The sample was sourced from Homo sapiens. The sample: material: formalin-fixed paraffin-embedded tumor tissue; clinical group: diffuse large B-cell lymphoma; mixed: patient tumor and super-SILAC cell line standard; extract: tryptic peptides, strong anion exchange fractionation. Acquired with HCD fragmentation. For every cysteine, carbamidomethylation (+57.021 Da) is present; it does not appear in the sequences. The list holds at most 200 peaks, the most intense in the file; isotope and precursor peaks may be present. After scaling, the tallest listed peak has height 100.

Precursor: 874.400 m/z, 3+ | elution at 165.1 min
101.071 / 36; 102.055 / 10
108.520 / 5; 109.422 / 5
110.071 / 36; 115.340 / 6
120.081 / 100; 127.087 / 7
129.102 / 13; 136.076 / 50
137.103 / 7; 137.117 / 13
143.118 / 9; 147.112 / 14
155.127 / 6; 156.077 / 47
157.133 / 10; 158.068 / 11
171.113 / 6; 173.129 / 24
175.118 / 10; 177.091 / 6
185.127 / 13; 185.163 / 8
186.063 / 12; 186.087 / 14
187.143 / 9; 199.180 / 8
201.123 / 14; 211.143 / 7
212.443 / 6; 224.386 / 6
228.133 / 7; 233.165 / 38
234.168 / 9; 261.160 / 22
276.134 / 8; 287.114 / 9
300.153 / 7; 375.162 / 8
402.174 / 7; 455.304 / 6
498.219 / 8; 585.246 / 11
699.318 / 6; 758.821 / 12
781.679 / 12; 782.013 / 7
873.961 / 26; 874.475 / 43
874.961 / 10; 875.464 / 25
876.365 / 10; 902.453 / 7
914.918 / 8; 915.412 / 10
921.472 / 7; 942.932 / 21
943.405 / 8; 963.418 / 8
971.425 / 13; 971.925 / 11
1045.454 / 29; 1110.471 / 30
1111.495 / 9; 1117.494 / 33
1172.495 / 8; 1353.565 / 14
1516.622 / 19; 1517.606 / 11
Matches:
* IFQGSFGGPTLYENPHYQSPNMH	very strong
Modified residues: none
Molecular formula: C119H165N31O35S
Monoisotopic mass: 2620.1805 Da
Bonds covered: 11 of 22
Protein: Ribosome biogenesis protein BRX1 homolog (BRIX1, Q8TDN6)
Annotation:
  120.081 Imm-F
  136.076 Imm-Y
  156.077 y1+
  233.165 a2+
  110.071 Imm-H
  101.071 Imm-Q
  1110.471 y9+
  261.160 b2+
  942.932 y16++
  1516.622 y12+
  1353.565 y11+
  186.087 internal QG
  971.425 y17++
  758.821 y12++
  585.246 y5+
  971.925 y17++ 13C
  876.365 y7+
  102.055 Imm-E
  287.114 y2+
  234.168 a2+ 13C
  1172.495 y21-NH3++
  276.134 internal FQ
  498.219 y4+